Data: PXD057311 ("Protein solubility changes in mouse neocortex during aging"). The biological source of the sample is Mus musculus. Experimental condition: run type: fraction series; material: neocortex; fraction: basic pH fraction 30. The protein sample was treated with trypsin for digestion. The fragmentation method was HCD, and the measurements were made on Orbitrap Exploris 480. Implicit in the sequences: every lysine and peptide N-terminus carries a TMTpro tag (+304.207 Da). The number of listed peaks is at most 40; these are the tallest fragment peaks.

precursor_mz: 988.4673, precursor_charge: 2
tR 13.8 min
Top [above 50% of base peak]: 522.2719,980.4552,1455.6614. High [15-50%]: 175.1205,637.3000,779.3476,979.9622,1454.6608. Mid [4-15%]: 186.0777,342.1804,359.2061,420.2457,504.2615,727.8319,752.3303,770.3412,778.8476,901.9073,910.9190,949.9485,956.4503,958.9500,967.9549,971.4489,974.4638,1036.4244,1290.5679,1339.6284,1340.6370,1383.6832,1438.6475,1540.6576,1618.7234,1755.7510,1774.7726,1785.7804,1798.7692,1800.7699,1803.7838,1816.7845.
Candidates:
  DYSHSSSRDDYPSR (prob. 0.90)
Modifications: only the fixed ones; Elemental formula: C76[13C]7H123N23[15N]2O31; Precursor error: +10.5 ppm
Fragment matches:
ion	m/z
y1	175.1205
y3	359.2061
y4	522.2719
y5	637.3000
y6	752.3303
y13^2+	778.8476
b1	420.2457
b9	1339.6284
b10	1454.6608
b10^2+	727.8319
y3-NH3	342.1804
y4-H2O	504.2615
y13-NH3^2+	770.3412